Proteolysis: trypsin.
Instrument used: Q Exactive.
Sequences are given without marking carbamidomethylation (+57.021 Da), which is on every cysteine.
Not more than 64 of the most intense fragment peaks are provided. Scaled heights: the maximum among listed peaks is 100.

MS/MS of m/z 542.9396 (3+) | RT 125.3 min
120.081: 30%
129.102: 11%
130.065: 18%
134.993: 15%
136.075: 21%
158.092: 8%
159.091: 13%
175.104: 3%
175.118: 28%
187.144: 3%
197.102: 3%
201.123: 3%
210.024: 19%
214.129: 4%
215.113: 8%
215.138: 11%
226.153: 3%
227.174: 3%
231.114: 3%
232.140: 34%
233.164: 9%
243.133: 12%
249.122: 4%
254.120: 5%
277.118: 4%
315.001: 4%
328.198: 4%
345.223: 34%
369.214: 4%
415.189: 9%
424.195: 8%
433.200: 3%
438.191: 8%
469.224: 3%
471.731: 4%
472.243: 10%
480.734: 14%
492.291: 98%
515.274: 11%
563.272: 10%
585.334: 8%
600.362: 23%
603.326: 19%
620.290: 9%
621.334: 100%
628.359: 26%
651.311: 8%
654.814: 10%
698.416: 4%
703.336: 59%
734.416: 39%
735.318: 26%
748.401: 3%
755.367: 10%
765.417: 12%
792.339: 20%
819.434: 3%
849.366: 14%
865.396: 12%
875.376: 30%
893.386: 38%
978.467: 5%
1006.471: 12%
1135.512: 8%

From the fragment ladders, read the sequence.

With a charge of 3+, the precursor at m/z 542.9396 amounts to 1625.797 Da as a neutral molecule.

Take water plus a proton (19.018) as the start and read the y series from the C-terminus:
y1 175.118: +156.100 = R
y2 232.140: +57.022 = G
y3 345.223: +113.083 = L/I
y4 492.291: +147.068 = F
y5 621.334: +129.043 = E
y6 734.416: +113.082 = L/I
The whole peptide (MH+) lies 892.39 above the last y ion, matching a gap, not read here

In the b series, reading runs from the N-terminus and begins at a proton (1.007):
b2 214.129: +213.122 = a gap that could be G + R, or N + V
b4 563.272: +349.143 = a gap that could be W + Y
b5 620.290: +57.018 = G
b6 735.318: +115.028 = D
b7 792.339: +57.021 = G
b8 893.386: +101.047 = T
b9 1006.471: +113.085 = L/I
b10 1135.512: +129.041 = E

Partial sequence: [213.122 Da][349.143 Da]GDGTLEFLGR. Read L as L or I.

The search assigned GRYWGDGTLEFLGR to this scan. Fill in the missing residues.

- GR: calculated 213.123, observed 213.122
- YW: calculated 349.143, observed 349.143
The peptide's calculated mass is 1625.795 Da.

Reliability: 0.99
Assignments: y1 at 175.12 | y2 at 232.14 | y3 at 345.22 | y4 at 492.29 | y5 at 621.33 | y6 at 734.42 | b2 at 214.13 | b4 at 563.27 | b5 at 620.29 | b6 at 735.32 | b7 at 792.34 | b8 at 893.39 | b9 at 1006.47 | b10 at 1135.51 | y1-NH3 at 158.09 | y2-NH3 at 215.11 | y3-NH3 at 328.20 | y5-H2O at 603.33 | b2-NH3 at 197.10 | b8-H2O at 875.38 | b8-H2O 2+ at 438.19 | a8 at 865.40 | internal-TL-CO at 187.14 | internal-TL at 215.14 | internal-LE at 243.13 | internal-EF-CO at 249.12 | internal-EF at 277.12 | imm(F) at 120.08 | imm(Y) at 136.08 | imm(W) at 159.09
Another precursor seems to contribute: RIMNIHPGVTREDSPYER [z=4] - b4 at 515.27 | b5 at 628.36 | y5 at 651.31 | b6 at 765.42